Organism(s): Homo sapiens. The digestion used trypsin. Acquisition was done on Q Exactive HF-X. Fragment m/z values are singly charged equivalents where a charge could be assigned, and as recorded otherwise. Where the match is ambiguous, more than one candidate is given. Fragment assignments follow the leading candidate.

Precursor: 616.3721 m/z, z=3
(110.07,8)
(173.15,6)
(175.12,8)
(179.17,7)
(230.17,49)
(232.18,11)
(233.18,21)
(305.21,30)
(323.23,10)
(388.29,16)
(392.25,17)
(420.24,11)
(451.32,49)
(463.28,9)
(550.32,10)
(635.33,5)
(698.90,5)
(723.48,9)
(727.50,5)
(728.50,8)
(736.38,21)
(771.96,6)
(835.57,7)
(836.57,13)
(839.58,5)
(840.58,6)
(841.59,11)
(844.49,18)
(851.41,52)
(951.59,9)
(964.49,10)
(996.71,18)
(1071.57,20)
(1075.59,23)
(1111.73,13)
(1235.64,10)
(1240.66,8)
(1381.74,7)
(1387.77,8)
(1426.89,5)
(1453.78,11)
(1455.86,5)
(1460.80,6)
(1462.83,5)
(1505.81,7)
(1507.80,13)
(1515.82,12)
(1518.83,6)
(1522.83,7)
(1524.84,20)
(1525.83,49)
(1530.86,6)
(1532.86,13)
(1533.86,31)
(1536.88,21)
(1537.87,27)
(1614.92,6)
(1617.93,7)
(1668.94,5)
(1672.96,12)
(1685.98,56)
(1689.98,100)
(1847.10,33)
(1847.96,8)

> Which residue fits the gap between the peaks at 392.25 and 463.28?
The residue matching the gap of 71.03 is alanine (A), residue mass 71.04.

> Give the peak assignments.
451.32 -> y1, 996.71 -> y3, 1111.73 -> y4, 1455.86 -> y8, 392.25 -> b1, 463.28 -> b2, 550.32 -> b3, 736.38 -> b5, 851.41 -> b6, 964.49 -> b7, 698.90 -> b8^2, 1847.10 -> prec, 305.21 -> cleaved tag

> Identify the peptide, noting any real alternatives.
(+304.21)-SASADDIK(+304.21)K(+304.21), probability 99%

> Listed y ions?
y1, y3, y4 and y8.

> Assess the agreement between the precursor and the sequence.
That is an error of -2.0 ppm, since the calculated m/z is 616.3733.